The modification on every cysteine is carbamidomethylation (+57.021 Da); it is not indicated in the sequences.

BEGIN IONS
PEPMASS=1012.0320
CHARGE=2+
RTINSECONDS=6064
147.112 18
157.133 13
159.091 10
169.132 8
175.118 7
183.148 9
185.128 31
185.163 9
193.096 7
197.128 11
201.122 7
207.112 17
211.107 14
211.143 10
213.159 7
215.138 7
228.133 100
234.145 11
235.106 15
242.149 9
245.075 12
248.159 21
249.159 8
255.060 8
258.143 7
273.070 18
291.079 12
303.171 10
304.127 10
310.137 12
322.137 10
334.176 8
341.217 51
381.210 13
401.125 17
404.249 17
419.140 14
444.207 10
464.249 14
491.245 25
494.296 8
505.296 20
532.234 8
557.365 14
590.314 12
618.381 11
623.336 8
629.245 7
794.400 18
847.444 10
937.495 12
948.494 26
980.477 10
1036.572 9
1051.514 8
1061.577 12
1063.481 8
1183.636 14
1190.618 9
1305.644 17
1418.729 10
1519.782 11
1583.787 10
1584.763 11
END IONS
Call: LAVGYTLDEITNDITGVTK
Assignment confidence: 99%
Elemental formula: C89H147N21O32
Error: -1.3 ppm
Matched intensity: 46%
Bonds covered: 14 of 18
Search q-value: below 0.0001
Protein match: Carbamoyl phosphate synthase large chain (carB, A0A0K2GFT3)
Position in protein: 326-344
Peak identities: int AVG 228.133; b4 341.217; b2 185.128; y9 948.494; y2 248.159; y5 505.296; y1 147.112; y4 404.249; y12 1305.644; a2 157.133; y10 1061.577; y14 1519.782; y6 618.381; y13 1418.729; int GYT-H2O 304.127; int GYT 322.137; y8 847.444; int ITND 444.207; y11 1190.618; int TGV 258.143

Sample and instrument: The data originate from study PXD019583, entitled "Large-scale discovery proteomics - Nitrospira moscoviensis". The sample was taken from Nitrospira moscoviensis. Recorded for this sample: run type: fraction series; strain: M-1; genome: NZ_CP011801.1; material: cells; medium: NOB mineral salts medium with nitrite; setting: membrane bioreactor, steady state; extract: soluble protein fraction, high pH reversed-phase fractionated; fraction: high pH fraction 6. The sample was digested using trypsin. Measured on Q Exactive.